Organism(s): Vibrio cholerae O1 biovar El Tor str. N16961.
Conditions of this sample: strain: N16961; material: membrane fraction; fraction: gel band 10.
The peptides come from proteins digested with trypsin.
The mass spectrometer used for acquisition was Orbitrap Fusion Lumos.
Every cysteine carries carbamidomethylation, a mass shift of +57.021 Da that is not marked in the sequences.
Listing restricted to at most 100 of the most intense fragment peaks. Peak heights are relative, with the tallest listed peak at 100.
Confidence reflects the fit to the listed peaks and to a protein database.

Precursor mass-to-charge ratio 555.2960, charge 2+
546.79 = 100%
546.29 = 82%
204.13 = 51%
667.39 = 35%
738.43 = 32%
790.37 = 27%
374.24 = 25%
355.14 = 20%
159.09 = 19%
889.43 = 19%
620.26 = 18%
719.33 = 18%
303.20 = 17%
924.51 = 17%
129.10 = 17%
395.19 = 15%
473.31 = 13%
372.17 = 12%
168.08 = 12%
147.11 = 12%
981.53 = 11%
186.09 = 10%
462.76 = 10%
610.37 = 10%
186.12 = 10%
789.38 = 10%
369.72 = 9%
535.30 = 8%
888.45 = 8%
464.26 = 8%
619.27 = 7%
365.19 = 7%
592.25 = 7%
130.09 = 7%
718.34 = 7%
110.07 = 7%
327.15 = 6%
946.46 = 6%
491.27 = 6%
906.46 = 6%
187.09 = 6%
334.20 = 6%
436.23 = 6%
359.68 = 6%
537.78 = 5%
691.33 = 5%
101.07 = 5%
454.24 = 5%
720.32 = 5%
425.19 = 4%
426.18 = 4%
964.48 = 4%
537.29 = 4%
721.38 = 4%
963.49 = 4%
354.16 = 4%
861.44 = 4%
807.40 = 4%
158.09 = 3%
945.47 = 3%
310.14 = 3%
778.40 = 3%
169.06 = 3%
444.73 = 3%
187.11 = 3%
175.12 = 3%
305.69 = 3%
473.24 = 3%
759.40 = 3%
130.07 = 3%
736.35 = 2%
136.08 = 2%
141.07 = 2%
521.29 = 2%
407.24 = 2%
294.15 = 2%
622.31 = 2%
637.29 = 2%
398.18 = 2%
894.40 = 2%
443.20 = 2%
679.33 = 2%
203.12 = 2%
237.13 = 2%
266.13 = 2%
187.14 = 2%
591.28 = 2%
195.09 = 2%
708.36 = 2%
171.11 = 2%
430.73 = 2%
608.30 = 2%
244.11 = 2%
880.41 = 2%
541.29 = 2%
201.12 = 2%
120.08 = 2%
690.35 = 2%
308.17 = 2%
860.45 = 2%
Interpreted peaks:
- 101.07: a1
- 110.07: immonium H
- 129.10: y1-H2O
- 130.09: y1-NH3
- 147.11: y1
- 158.09: a2
- 159.09: immonium W
- 168.08: b2-H2O
- 169.06: b2-NH3
- 171.11: VA internal
- 186.09: b2
- 186.12: y2-H2O
- 187.11: y2-NH3
- 195.09: GH internal
- 204.13: y2
- 237.13: HV internal
- 244.11: GW internal
- 266.13: AGH internal
- 303.20: y3
- 305.69: y6²⁺
- 308.17: HVA internal
- 310.14: b6-H2O²⁺
- 334.20: y7²⁺
- 354.16: b3-H2O
- 355.14: b3-NH3
- 359.68: b7-H2O²⁺
- 365.19: AGHV internal
- 369.72: y8²⁺
- 372.17: b3
- 374.24: y4
- 395.19: b8-H2O²⁺
- 407.24: HVAV internal
- 425.19: b4-H2O
- 426.18: b4-NH3
- 443.20: b4
- 444.73: b9-H2O²⁺
- 454.24: y9-NH3²⁺
- 462.76: y9²⁺
- 473.24: b10-H2O²⁺
- 473.31: y5
- 491.27: y10²⁺
- 546.29: prec-H2O²⁺
- 546.79: prec-NH3²⁺
- 610.37: y6
- 619.27: b6-H2O
- 620.26: b6-NH3
- 637.29: b6
- 667.39: y7
- 708.36: a7
- 718.34: b7-H2O
- 719.33: b7-NH3
- 736.35: b7
- 738.43: y8
- 789.38: b8-H2O
- 790.37: b8-NH3
- 807.40: b8
- 888.45: b9-H2O
- 889.43: b9-NH3
- 906.46: b9
- 924.51: y9
- 945.47: b10-H2O
- 946.46: b10-NH3
- 963.49: b10
- 981.53: y10
Plausible peptides:
* QGWAGHVAVGK (prob. 0.99)
Molecular formula: C50H76N16O13 | Error: -0.3 ppm | Share of listed intensity explained: 87% | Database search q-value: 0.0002 | Protein's organism: Vibrio cholerae | Precursor neutral mass: 1108.577 Da | Residues whose order the peaks leave open: none